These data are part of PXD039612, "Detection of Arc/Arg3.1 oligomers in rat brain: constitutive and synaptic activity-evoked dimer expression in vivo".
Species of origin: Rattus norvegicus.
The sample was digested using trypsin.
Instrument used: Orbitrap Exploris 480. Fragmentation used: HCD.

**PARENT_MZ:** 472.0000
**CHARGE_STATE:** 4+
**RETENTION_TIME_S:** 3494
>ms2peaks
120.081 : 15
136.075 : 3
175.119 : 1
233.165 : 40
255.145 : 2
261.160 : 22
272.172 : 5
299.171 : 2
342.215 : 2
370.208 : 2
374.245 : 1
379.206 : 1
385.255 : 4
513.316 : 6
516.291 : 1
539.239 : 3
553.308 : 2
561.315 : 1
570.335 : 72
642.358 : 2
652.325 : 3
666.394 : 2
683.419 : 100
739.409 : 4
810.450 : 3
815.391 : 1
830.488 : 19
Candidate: (+57.02)-IHAC(+57.02)LYFIAPTGHSLK - 30%; or IH(+57.02)AC(+57.02)LYFIAPTGHSLK - 10%
Labelled peaks, taking the likeliest candidate: {"imm. F": 120.081, "imm. Y": 136.075, "y(7)^2": 370.208, "b(3)": 379.206, "b(4)": 539.239, "y(6)": 642.358, "b(5)": 652.325, "y(7)": 739.409, "y(8)": 810.450, "b(6)": 815.391}